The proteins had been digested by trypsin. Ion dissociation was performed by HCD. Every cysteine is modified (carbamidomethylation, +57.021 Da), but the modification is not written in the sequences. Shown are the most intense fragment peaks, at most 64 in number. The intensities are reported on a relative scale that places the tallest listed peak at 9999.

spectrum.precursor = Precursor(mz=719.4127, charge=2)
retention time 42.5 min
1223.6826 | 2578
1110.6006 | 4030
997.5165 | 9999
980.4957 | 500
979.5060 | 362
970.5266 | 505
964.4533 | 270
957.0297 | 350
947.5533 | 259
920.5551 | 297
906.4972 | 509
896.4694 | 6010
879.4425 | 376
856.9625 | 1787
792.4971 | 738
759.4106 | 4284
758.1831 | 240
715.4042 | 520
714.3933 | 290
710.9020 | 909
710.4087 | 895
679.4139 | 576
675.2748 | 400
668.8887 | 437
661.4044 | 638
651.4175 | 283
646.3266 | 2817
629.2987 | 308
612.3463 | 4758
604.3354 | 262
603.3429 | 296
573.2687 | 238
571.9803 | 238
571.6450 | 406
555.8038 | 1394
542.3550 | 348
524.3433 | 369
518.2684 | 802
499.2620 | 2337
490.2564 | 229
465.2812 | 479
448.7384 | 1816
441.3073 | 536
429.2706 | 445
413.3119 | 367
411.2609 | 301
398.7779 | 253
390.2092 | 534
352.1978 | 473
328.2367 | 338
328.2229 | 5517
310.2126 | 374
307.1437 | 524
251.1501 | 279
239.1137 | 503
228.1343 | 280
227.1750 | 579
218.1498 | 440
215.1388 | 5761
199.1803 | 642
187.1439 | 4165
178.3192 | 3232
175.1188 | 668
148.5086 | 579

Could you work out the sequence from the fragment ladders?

Precursor m/z 719.4127, charge 2+, neutral mass 1436.811 Da.

Take water plus a proton (19.018) as the start and read the y series from the C-terminus:
y1 175.1188: +156.1010 = R
y3 390.2092: +215.0904 = maybe N + T, or Q + S; order not shown
y4 518.2684: +128.0592 = Q
y5 646.3266: +128.0582 = Q
y6 759.4106: +113.0840 = L/I
y7 896.4694: +137.0588 = H
y8 997.5165: +101.0471 = T
y9 1110.6006: +113.0841 = L/I
y10 1223.6826: +113.0820 = L/I
Intact peptide (MH+) less the final y ion: 214.14 = maybe L/I + T; order not shown

Series: b; read from: N-terminus; start: a proton (1.007):
b2 215.1388: +214.1315 = maybe L/I + T; order not shown
b3 328.2229: +113.0841 = L/I
b4 441.3073: +113.0844 = L/I
b5 542.3550: +101.0477 = T
b6 679.4139: +137.0589 = H
b7 792.4971: +113.0832 = L/I
b8 920.5551: +128.0580 = Q

Together the steps give {214.1315}LLTHLQQ{215.0904}R, with each open stretch written as its mass. L stands for leucine or isoleucine, which have the same mass.

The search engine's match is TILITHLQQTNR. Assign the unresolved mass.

TI weighs 214.132, for the gap of 214.1315.
TN weighs 215.091, for the gap of 215.0904.
Total: 1436.810 Da calculated, 1436.811 Da from the precursor.

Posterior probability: 99%
Ions assigned:
m/z 175.1188: y1
m/z 187.1439: a2
m/z 199.1803: internal IL-CO
m/z 215.1388: b2
m/z 227.1750: internal IL
m/z 239.1137: internal TH
m/z 251.1501: internal HL
m/z 310.2126: b3-H2O
m/z 328.2229: b3
m/z 352.1978: internal ITH
m/z 390.2092: y3
m/z 413.3119: a4
m/z 441.3073: b4
m/z 448.7384: y7²⁺
m/z 465.2812: internal LITH
m/z 490.2564: y8-H2O²⁺
m/z 499.2620: y8²⁺
m/z 518.2684: y4
m/z 524.3433: b5-H2O
m/z 542.3550: b5
m/z 555.8038: y9²⁺
m/z 603.3429: y10-H2O²⁺
m/z 612.3463: y10²⁺
m/z 629.2987: y5-NH3
m/z 646.3266: y5
m/z 651.4175: a6
m/z 661.4044: b6-H2O
m/z 668.8887: y11²⁺
m/z 679.4139: b6
m/z 710.4087: p-H2O²⁺
m/z 710.9020: p-NH3²⁺
m/z 759.4106: y6
m/z 792.4971: b7
m/z 879.4425: y7-NH3
m/z 896.4694: y7
m/z 920.5551: b8
m/z 979.5060: y8-H2O
m/z 980.4957: y8-NH3
m/z 997.5165: y8
m/z 1110.6006: y9
m/z 1223.6826: y10